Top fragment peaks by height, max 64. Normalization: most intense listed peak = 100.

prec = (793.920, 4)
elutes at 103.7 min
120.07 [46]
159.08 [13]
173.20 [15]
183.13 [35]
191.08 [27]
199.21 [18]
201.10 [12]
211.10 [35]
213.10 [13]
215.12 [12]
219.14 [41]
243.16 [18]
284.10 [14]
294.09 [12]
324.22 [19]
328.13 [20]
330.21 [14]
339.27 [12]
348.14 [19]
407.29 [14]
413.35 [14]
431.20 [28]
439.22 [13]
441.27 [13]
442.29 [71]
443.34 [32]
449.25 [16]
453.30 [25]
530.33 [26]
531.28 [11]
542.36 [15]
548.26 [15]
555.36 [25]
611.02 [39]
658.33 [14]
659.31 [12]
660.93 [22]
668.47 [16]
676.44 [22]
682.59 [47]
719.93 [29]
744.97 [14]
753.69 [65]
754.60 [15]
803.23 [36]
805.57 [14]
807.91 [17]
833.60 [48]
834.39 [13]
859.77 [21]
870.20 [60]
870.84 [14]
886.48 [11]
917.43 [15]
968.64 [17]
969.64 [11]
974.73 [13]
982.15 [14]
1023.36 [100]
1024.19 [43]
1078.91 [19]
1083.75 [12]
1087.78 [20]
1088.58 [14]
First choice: FAETVQPLIEPDDLVWVHDYHLIPLGR (99%)
Molecular formula: C149H222N36O41
Bonds covered: 21 of 26
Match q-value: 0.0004
Neutral mass: 3171.651 Da
Order not fixed by the main ion series: F1-A2, P7-L8, W16-V17, L25-R27
Peak labels:
y17 2+	1023.36
y4	442.29
y12 2+	753.69
y21 3+	833.60
y17 3+	682.59
immonium F	120.07
b2	219.14
y10 2+	611.02
y13 2+	803.23
b4-H2O	431.20
a2	191.08
y5	555.36
b6	676.44
y14 2+	859.77
y18 2+	1087.78
b3	348.14
y8	968.64
b4	449.25
y6	668.47
y9 2+	542.36
y3 2+	173.20
b5	548.26
y15 2+	917.43
b3-H2O	330.21
b6-H2O	658.33
y7	805.57
y16 2+	974.73
immonium W	159.08
y2-NH3	215.12
b2-H2O	201.10
y9	1083.75
y8 isotope	969.64
b8	886.48

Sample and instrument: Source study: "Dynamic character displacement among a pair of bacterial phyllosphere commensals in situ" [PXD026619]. The study covers Rhizobium sp. Leaf68 and Sphingomonas sp. Leaf257. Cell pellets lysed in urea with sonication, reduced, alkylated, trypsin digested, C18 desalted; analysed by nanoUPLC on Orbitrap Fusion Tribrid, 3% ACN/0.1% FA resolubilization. Proteins were subjected to digestion with trypsin. Instrument used: Orbitrap Fusion. Fragmentation used: HCD. Low-resolution MS/MS; allow 0.5 m/z on fragment masses.